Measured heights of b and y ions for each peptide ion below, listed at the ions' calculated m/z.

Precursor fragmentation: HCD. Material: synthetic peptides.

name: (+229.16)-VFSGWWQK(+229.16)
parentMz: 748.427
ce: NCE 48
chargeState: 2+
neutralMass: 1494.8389
mass/charge,Height,ion
329.239,1000,b1
376.276,470,y1
476.307,330,b2
504.334,240,y2
563.339,260,b3
620.361,390,b4
690.414,150,y3
806.440,100,b5
876.493,20,y4
933.514,20,y5
992.519,20,b6
1020.546,20,y6
1167.615,10,y7

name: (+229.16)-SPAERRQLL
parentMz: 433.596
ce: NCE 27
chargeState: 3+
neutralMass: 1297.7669
mass/charge,Height,ion
132.102,200,y1
317.202,200,b1
343.227,1000,y5 2+
463.772,200,b6 2+
614.335,400,b4

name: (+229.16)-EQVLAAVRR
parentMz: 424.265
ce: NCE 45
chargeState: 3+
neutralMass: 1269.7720
mass/charge,Height,ion
175.119,690,y1
215.648,10,y3 2+
251.166,20,y4 2+
286.685,30,y5 2+
331.220,220,y2
343.227,20,y6 2+
359.213,700,b1
430.288,20,y3
456.791,10,y8 2+
487.271,1000,b2
501.326,30,y4
572.363,60,y5
586.340,220,b3
685.447,30,y6
699.424,60,b4
770.461,30,b5

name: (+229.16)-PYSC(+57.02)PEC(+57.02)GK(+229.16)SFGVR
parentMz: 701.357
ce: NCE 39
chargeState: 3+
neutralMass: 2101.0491
mass/charge,Height,ion
175.119,1000,y1
274.187,60,y2
327.223,50,b1
331.209,190,y3
478.277,110,y4
490.286,440,b2
565.309,190,y5
570.313,250,y8 2+
577.318,370,b3
683.361,320,y10 2+
737.349,440,b4
763.376,130,y11 2+
769.381,60,b9 2+
806.892,140,y12 2+
812.897,90,b10 2+
888.424,80,y13 2+
914.942,130,b12 2+
963.444,100,b6
964.476,240,b13 2+
979.589,60,y7
1139.619,90,y8
1365.715,170,y10

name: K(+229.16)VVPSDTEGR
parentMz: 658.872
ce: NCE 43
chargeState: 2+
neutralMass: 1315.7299
mass/charge,Height,ion
175.119,500,y1
232.140,640,y2
361.183,50,y3
457.334,780,b2
462.231,1000,y4
556.402,880,b3
577.258,70,y5
664.290,40,y6
740.487,50,b5
761.342,310,y7
855.514,220,b6
860.411,110,y8